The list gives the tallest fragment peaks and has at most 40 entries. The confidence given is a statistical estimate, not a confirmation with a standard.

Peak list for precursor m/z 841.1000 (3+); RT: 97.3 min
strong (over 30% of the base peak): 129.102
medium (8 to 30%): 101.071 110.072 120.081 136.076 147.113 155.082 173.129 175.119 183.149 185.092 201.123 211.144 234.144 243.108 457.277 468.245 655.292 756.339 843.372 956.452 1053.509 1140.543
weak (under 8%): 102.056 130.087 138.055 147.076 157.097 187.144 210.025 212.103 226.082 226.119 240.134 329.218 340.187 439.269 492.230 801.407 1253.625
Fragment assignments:
- 147.113: y(1)
- 234.144: y(2)
- 492.230: y(4)
- 655.292: y(5)
- 756.339: y(6)
- 843.372: y(7)
- 956.452: y(8)
- 1053.509: y(9)
- 1140.543: y(10)
- 1253.625: y(11)
- 201.123: b(2)
- 329.218: b(3)
- 457.277: b(4)
- 129.102: y(1)-H2O
- 130.087: y(1)-NH3
- 439.269: b(4)-H2O
- 173.129: a(2)
- 157.097: internal SP-CO
- 183.149: internal PL-CO
- 185.092: internal SP
- 211.144: internal PL
- 226.119: internal QP
- 243.108: internal QN
- 340.187: internal PLE
- 468.245: internal QPLE
- 101.071: imm. Q
- 102.056: imm. E
- 136.076: imm. Y
First choice: SLKQPLEQNQTISPLSTYEESK as its M+1 isotope (90%)
Mods: none
Molecular formula: C109H178N28O40
Calculated monoisotopic mass: 2519.2755 Da
Backbone bonds with an ion: 13 of 21
Precursor neutral mass: 2520.278 Da (M+1 peak)

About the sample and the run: Species sampled: Homo sapiens. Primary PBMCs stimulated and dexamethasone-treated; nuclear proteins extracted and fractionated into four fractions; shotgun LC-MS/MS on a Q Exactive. Peptides were produced with trypsin as the protease. Fragmentation was done with HCD.